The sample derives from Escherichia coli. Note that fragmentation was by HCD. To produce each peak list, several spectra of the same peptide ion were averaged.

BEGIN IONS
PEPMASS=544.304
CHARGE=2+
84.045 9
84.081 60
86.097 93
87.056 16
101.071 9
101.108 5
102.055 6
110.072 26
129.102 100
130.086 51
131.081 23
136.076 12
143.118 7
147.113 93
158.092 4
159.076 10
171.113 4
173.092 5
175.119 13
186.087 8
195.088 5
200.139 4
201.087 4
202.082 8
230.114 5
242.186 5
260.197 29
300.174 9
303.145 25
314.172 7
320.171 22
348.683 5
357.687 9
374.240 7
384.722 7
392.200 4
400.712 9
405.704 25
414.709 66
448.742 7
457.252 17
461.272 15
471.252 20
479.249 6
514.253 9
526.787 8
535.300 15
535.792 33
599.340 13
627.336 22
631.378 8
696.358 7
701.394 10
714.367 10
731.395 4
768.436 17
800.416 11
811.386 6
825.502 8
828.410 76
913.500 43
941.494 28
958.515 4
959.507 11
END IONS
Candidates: {"YRHGISNLK": "99%"}
Intensity explained: 84%
Bonds covered: 7 of 8
Protein match: Carbonic anhydrase 2 (can, P61517)
Residues whose order the peaks leave open: Y1-R2
Identified fragments: 129.102 -> y1-H2O, 147.113 -> y1, 86.097 -> Imm-L/I, 828.410 -> b7, 414.709 -> b7(2+), 84.081 -> Imm-K-NH3, 130.086 -> y1-NH3, 913.500 -> a8, 535.792 -> precursor-NH3(2+), 260.197 -> y2, 941.494 -> b8, 110.072 -> Imm-H, 405.704 -> b7-H2O(2+), 303.145 -> b2-NH3, 627.336 -> b5, 320.171 -> b2, 471.252 -> b8(2+), 768.436 -> y7, 87.056 -> Imm-N, 461.272 -> y4, 535.300 -> precursor-H2O(2+), 599.340 -> a5, 136.076 -> Imm-Y, 800.416 -> a7, 714.367 -> b6, 357.687 -> b6(2+), 514.253 -> b4, 202.082 -> int. SN, 631.378 -> y6, 696.358 -> b6-H2O, 143.118 -> int. GI-CO, 314.172 -> b5(2+), 374.240 -> y3, 384.722 -> y7(2+), 811.386 -> b7-NH3, 348.683 -> b6-H2O(2+), 195.088 -> int. HG, 101.108 -> Imm-K, 242.186 -> y2-H2O, 171.113 -> int. GI